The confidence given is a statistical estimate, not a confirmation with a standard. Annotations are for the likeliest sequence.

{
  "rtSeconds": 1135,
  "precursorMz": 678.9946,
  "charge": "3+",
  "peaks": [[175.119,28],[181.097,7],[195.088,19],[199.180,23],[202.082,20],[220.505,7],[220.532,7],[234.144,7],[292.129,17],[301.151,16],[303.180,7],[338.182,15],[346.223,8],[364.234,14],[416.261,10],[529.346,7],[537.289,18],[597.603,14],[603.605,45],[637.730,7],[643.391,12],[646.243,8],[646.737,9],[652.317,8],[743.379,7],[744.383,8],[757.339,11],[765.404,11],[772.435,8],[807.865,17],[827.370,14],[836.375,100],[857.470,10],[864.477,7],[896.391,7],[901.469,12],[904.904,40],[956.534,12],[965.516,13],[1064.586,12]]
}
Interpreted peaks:
mz,ion
836.375,y15²⁺
603.605,y16³⁺
904.904,y16²⁺
175.119,y1
199.180,a2
195.088,int HG
807.865,y14²⁺
364.234,b3
827.370,y15-H2O²⁺
643.391,y5
901.469,y7
757.339,y13²⁺
416.261,y3
346.223,b3-H2O
772.435,y6
896.391,y16-NH3²⁺
303.180,y2
529.346,y4
Candidate: LIHGTSTSAEDEENIIQR and a sodium ion in place of a proton (+21.982 Da), position not fixed by the fragments - fairly confident
Protein match: Cell division control protein 53 (CDC53, Q12018)
Protein positions: 489-506
Protein's organism: Saccharomyces cerevisiae

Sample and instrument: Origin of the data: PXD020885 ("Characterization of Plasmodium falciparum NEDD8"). The material is from Saccharomyces cerevisiae. Sample conditions: strain: BY4741; material: anti-HA immunoprecipitate of cell lysate; genotype: rub1 deletion expressing HA-tagged yeast Rub1; treatment: anti-HA immunoprecipitation; medium: YPD; extract: in-gel tryptic digest. Digested with trypsin. Spectra from Q Exactive HF, fragmentation method HCD.